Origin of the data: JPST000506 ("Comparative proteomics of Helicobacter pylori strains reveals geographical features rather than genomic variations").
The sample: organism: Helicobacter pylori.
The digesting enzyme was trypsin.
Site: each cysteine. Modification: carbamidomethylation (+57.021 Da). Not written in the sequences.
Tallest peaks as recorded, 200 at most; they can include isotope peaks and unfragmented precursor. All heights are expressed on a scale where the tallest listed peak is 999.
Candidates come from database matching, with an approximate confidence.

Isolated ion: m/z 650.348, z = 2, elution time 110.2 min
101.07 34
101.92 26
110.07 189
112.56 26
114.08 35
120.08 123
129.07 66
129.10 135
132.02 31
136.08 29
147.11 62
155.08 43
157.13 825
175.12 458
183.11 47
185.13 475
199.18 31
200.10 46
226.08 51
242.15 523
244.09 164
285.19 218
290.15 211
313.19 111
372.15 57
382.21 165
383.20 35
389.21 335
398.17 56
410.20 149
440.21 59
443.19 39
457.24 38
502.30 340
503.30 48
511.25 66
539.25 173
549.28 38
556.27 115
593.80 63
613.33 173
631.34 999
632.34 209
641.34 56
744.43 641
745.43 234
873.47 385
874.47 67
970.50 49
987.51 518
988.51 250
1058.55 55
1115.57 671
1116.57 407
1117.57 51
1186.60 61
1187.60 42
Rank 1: IAGANEIEIVDR
Probability: 99%
Mods: none
Molecular formula: C55H94N16O20
Calculated monoisotopic mass: 1298.6830 Da
Bonds covered: 11 of 11
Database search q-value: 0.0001
Observed mass: 1298.681 Da
Interpreted peaks: 175.12 y(1) | 290.15 y(2) | 389.21 y(3) | 502.30 y(4) | 631.34 y(5) | 744.43 y(6) | 873.47 y(7) | 987.51 y(8) | 1058.55 y(9) | 1115.57 y(10) | 1186.60 y(11) | 593.80 y(11) 2+ | 185.13 b(2) | 242.15 b(3) | 313.19 b(4) | 556.27 b(6) | 613.33 y(5)-H2O | 549.28 y(10)-H2O 2+ | 410.20 b(5)-NH3 | 539.25 b(6)-NH3 | 157.13 a(2) | 285.19 a(4) | 641.34 precursor-H2O 2+ | 101.07 int AG-CO | 129.07 int AG | 200.10 int AGA | 226.08 int NE-H2O | 244.09 int NE | 372.15 int GANE | 503.30 y(4) isotope | 632.34 y(5) isotope | 745.43 y(6) isotope | 874.47 y(7) isotope | 988.51 y(8) isotope | 1116.57 y(10) isotope | 1117.57 y(10) 2nd isotope | 1187.60 y(11) isotope